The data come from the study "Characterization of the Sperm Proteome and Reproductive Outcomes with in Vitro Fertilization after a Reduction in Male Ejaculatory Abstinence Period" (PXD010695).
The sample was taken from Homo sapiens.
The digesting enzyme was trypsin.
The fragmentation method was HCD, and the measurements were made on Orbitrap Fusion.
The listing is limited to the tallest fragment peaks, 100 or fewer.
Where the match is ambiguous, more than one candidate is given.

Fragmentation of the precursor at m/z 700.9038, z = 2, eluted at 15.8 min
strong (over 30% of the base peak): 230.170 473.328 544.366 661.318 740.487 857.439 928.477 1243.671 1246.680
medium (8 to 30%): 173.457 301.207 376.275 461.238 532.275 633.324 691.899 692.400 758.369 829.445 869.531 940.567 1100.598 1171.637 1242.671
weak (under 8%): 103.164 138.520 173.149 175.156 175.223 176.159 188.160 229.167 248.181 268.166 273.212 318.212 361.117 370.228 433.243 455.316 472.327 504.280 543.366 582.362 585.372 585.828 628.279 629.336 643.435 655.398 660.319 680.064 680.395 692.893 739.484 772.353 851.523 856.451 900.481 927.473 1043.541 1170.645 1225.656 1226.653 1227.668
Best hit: (tmt)-AC(cam)AEPVAPK(tmt) (very high, 99%)
Molecular formula: C56[13C]8H107N13[15N]2O17S
Intensity explained: 79%
Taxon: Homo sapiens
Assignments: [(230.170, "whole tag"), (268.166, "int. PVA"), (273.212, "a1"), (301.207, "b1"), (361.117, "int. C(cam)AE"), (376.275, "y1"), (433.243, "a2"), (455.316, "y2-H2O"), (461.238, "b2"), (473.328, "y2"), (504.280, "a3"), (532.275, "b3"), (544.366, "y3"), (633.324, "a4"), (643.435, "y4"), (661.318, "b4"), (691.899, "parent-H2O²⁺"), (692.400, "parent-H2O²⁺ 13C"), (740.487, "y5"), (758.369, "b5"), (829.445, "a6"), (851.523, "y6-H2O"), (857.439, "b6"), (869.531, "y6"), (900.481, "a7"), (928.477, "b7"), (940.567, "y7"), (1100.598, "y8")]